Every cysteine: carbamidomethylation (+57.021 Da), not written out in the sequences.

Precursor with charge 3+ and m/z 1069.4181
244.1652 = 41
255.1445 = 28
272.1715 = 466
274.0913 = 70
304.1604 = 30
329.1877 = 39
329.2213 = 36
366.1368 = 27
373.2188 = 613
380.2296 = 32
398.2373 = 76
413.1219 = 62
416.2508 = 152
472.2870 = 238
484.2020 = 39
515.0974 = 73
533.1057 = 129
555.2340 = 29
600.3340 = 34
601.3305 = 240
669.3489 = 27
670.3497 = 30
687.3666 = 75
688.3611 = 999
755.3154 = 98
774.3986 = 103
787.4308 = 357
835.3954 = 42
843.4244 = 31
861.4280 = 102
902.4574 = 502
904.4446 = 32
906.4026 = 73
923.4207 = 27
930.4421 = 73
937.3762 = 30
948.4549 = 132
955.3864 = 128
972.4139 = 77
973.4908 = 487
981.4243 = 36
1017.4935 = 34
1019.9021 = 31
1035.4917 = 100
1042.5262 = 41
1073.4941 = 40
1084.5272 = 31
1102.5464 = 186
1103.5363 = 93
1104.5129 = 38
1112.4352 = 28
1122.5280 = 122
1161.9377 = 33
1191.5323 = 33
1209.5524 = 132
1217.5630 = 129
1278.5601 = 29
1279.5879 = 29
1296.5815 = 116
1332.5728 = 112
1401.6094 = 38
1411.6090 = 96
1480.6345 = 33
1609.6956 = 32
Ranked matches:
  KVTSPSSSSSSSSSDS[Phospho]ES[Phospho]DDEADVSEVTPR [95%]
Molecular formula: C118H194N34O66P2
Theoretical neutral mass: 3205.2345 Da
Precursor error: -0.6 ppm
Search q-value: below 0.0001
Residues the ladder does not order: K1-T3, P5-S6, S16-S18, P29-R30
Explained peaks: 688.3611 -> y(6) | 373.2188 -> y(3) | 902.4574 -> y(8) | 973.4908 -> y(9) | 272.1715 -> y(2) | 787.4308 -> y(7) | 601.3305 -> y(5) | 472.2870 -> y(4) | 1102.5464 -> y(10) | 416.2508 -> b(4) | 948.4549 -> b(10) | 1209.5524 -> b(13) | 1217.5630 -> y(11) | 1122.5280 -> b(12) | 1296.5815 -> b(14) | 1332.5728 -> y(12) | 774.3986 -> b(8) | 861.4280 -> b(9) | 1035.4917 -> b(11) | 1411.6090 -> b(15) | 398.2373 -> b(4)-H2O | 687.3666 -> b(7) | 930.4421 -> b(10)-H2O | 1104.5129 -> b(12)-H2O | 1401.6094 -> y(13)-H3PO4 | 329.2213 -> b(3) | 600.3340 -> b(6) | 1017.4935 -> b(11)-H2O | 1480.6345 -> b(16)-H3PO4 | 1191.5323 -> b(13)-H2O | 1609.6956 -> b(17)-H3PO4 | 843.4244 -> b(9)-H2O | 1084.5272 -> y(10)-H2O | 255.1445 -> y(2)-NH3 | 669.3489 -> b(7)-H2O

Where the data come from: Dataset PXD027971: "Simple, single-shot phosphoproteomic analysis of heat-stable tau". The study covers Macaca mulatta and Rattus norvegicus. Recorded for this sample: material: dorsolateral prefrontal cortex; time: 15.5 years of age; age group: young; extract: heat-stable fraction, TiO2 phosphopeptide enrichment. Protease used: trypsin. The spectra were recorded on Q Exactive.